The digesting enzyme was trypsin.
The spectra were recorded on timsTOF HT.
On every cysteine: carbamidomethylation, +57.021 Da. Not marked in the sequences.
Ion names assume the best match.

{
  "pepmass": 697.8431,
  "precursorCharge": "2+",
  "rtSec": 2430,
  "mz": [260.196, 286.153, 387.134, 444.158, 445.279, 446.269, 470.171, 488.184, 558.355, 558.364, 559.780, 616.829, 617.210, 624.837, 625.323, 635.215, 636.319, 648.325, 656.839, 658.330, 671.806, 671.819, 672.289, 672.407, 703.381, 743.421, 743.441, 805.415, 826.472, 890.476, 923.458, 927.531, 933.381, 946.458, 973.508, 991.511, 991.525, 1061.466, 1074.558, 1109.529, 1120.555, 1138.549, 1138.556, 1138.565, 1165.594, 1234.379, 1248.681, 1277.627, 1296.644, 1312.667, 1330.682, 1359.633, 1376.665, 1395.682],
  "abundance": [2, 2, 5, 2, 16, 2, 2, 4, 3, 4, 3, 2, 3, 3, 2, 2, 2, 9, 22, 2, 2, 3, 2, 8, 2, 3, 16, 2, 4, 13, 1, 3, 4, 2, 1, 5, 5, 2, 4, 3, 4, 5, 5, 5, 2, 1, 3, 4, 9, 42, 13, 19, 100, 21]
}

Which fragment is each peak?
260.196 (y2), 445.279 (y5), 558.364 (y6), 672.407 (y7), 743.441 (y8), 890.476 (y9), 991.525 (y10), 1138.556 (y11), 927.531 (y10-CH4SO), 973.508 (y10-H2O), 1074.558 (y11-CH4SO), 1120.555 (y11-H2O), 387.134 (b3-NH3), 488.184 (b4-NH3), 635.215 (b5-NH3), 933.381 (b8-NH3)

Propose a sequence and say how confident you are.
QQM(ox)TM(ox)ANIGAGLK
Match probability: 99%

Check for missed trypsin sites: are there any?
Zero missed sites.

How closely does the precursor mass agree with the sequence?
The calculated m/z equals 697.8420; accordingly, the error equals +1.6 ppm.